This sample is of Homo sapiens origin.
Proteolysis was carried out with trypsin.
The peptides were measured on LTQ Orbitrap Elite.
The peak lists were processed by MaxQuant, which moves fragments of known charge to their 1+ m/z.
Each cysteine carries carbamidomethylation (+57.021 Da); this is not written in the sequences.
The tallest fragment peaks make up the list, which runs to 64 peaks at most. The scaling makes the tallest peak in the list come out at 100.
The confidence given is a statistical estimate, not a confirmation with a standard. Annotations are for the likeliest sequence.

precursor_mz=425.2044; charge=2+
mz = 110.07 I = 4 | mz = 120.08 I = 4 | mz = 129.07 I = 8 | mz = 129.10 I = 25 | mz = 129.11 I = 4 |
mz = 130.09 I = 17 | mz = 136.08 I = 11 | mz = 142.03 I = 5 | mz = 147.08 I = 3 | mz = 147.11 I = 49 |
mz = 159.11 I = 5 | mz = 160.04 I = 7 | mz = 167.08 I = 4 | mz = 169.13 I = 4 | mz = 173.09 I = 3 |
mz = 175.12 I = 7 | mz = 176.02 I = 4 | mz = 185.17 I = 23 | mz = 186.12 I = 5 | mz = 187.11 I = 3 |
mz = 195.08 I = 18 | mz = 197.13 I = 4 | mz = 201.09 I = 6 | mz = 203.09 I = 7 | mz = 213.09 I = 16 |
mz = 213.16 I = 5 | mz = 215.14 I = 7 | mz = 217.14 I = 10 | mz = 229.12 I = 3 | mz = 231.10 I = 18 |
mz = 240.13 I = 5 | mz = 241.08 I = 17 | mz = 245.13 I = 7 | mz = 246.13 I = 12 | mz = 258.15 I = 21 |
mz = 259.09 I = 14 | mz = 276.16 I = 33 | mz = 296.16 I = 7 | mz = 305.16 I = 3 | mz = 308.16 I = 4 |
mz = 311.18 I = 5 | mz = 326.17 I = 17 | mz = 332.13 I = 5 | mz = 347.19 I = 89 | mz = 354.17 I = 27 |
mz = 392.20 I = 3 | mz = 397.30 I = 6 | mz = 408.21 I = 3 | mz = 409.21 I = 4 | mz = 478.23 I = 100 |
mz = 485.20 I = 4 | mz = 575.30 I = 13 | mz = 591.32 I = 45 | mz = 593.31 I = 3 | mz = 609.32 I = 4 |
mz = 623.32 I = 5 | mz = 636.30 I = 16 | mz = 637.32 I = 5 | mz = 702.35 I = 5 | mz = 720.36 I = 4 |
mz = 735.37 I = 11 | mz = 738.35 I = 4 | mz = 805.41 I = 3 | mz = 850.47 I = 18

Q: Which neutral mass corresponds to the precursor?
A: By the relation M = (m/z − 1.00728) × 2, M is 848.394 Da.

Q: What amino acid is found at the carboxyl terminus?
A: K, lysine.

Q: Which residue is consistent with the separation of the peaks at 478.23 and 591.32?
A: A gap of 113.09 fits leucine or isoleucine (L/I), residue mass 113.08.

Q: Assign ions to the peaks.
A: 129.10: y1-H2O, 130.09: y1-NH3, 147.11: y1, 173.09: int(AE-CO), 201.09: int(AE), 203.09: int(MA), 217.14: int(IM-CO), 231.10: a2, 241.08: b2-H2O, 245.13: int(IM), 258.15: y2-H2O, 259.09: b2, 276.16: y2, 296.16: y5²⁺, 332.13: int(MAE), 347.19: y3, 354.17: b3-H2O, 478.23: y4, 485.20: b4-H2O, 591.32: y5, 702.35: y6-H2O, 720.36: y6

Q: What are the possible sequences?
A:
1. EEIMAEK - near certain

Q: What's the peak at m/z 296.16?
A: Peak m/z 296.16 -> y5²⁺: the last 5 residues (IMAEK), charge 2+.

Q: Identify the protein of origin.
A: Probable ATP-dependent RNA helicase DDX17 (DDX17, Q92841), residues 411 to 417.

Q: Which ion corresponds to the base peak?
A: The peak at m/z 478.23 is assigned to y4, which represents the last 4 residues (MAEK), charge 1+.

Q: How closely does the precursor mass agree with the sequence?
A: A theoretical m/z of 425.2048 puts the error at -0.8 ppm.